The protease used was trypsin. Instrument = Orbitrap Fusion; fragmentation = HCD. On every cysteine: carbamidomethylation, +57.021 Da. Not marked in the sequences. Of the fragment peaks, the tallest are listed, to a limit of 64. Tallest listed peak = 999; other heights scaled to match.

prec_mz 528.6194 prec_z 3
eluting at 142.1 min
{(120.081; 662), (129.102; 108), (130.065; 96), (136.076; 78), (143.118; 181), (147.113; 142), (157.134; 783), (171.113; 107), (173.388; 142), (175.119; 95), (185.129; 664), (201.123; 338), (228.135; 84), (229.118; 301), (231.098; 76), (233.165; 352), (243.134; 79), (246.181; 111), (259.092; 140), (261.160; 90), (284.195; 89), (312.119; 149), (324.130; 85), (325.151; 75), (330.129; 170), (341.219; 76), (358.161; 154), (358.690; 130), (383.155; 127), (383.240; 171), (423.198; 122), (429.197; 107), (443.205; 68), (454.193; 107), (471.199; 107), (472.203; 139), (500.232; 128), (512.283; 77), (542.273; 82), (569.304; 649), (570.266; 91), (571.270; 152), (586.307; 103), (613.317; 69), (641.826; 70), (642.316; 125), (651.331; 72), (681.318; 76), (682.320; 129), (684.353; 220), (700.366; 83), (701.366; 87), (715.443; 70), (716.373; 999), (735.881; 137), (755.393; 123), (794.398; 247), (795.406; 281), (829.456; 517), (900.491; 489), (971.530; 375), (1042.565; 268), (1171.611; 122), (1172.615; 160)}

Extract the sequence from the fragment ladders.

The precursor's neutral mass is 1582.836 Da, given m/z 528.6194 and charge 3+.

y series (read from the C-terminus; start 19.018, water plus a proton):
y1 147.113: +128.095 = K
y2 246.181: +99.068 = V
y3 383.240: +137.059 = H
y4 512.283: +129.043 = E
y5 569.304: +57.021 = G
y6 716.373: +147.069 = F
y7 829.456: +113.083 = L/I
y8 900.491: +71.035 = A
y9 971.530: +71.039 = A
y10 1042.565: +71.035 = A
y11 1171.611: +129.046 = E
Difference between MH+ and the last y ion: 412.23 = residues left unassigned

Starting from a proton (1.007), the b series reads from the N-terminus:
b2 185.129: +184.122 = possibly A + L/I
b3 284.195: +99.066 = V
b? 613.317: +329.122 = residues left unassigned
b? 684.353: +71.036 = A
b? 755.393: +71.040 = A

The complement of y 1171.611 lies 129.04 from b 284.195: E

What the steps support is {184.122}VEEAAALFGEHVK; they leave the rest open. Read L as L or I.

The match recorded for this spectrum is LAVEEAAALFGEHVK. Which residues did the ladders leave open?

LA accounts for the 184.122 gap (calc. 184.121).
Its calculated mass is 1582.836 Da, and the precursor gives 1582.836.

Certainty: very strong, 99%
Fragment matches:
120.081  imm F
129.102  y1-H2O
143.118  int AV-CO
147.113  y1
157.134  a2
171.113  int AV
185.129  b2
201.123  int VE-CO
229.118  int VE
231.098  int EE-CO
233.165  int LF-CO
246.181  y2
259.092  int EE
261.160  int LF
284.195  b3
312.119  int EEA-H2O
324.130  int GEH
330.129  int EEA
358.161  int VEE
358.690  y6²⁺
383.240  y3
423.198  int GEHV
429.197  int AVEE
471.199  int FGEH
512.283  y4
569.304  y5
586.307  y11²⁺
613.317  b6
641.826  y12-H2O²⁺
642.316  y12-NH3²⁺
684.353  b7
700.366  y13²⁺
716.373  y6
735.881  y14²⁺
755.393  b8
829.456  y7
900.491  y8
971.530  y9
1042.565  y10
1171.611  y11
1172.615  y11+i